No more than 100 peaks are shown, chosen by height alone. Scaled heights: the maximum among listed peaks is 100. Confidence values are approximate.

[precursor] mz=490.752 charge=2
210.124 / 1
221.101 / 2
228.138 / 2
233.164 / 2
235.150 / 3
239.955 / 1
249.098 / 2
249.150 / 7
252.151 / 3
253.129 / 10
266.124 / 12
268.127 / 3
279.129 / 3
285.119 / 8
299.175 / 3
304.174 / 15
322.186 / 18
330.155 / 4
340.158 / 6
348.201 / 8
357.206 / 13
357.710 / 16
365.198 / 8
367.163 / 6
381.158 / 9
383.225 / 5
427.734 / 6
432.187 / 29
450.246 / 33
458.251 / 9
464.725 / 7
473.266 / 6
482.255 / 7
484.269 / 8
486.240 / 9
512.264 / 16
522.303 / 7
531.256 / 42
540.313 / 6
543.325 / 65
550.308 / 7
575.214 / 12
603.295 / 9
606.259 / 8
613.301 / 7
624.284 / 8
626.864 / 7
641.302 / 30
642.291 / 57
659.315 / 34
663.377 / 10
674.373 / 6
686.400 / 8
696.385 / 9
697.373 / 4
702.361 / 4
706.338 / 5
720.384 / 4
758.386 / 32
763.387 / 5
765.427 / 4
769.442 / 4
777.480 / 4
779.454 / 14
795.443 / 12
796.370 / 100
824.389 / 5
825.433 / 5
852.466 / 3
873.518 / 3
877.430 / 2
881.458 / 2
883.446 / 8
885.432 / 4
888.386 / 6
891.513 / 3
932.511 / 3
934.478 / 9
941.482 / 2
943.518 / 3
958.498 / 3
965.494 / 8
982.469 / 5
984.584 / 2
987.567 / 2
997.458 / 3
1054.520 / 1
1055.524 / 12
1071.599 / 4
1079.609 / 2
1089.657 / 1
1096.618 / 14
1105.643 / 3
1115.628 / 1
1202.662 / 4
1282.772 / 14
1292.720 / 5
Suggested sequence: ALHQVFEH (confidence 99%)
Modified residues: none
Molecular formula: C45H65N13O12
Monoisotopic mass: 979.4876 Da
Intensity explained: 41%
Bonds covered: 6 of 7
From protein: Complement C2 (C2, P06681)
Identified fragments: y2 +EH = 285.12 | y3 +F = 432.19 | y4 +V = 531.26 | y5 +Q = 659.32 | y5^2 = 330.16 | y6 +H = 796.37 | b3 +ALH = 322.19 | b4 +Q = 450.25 | b6 +VF = 696.39 | b7 +E = 825.43 | y5-H2O = 641.30 | y5-NH3 = 642.29 | b3-H2O = 304.17 | int(HQVF) = 512.26

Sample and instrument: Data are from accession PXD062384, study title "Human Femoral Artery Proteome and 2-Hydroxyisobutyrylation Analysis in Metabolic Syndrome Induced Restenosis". The sample was obtained from Homo sapiens. Cleavage enzyme: trypsin. Acquired on timsTOF Pro. The software merged each recognised isotope cluster into one peak at charge 1.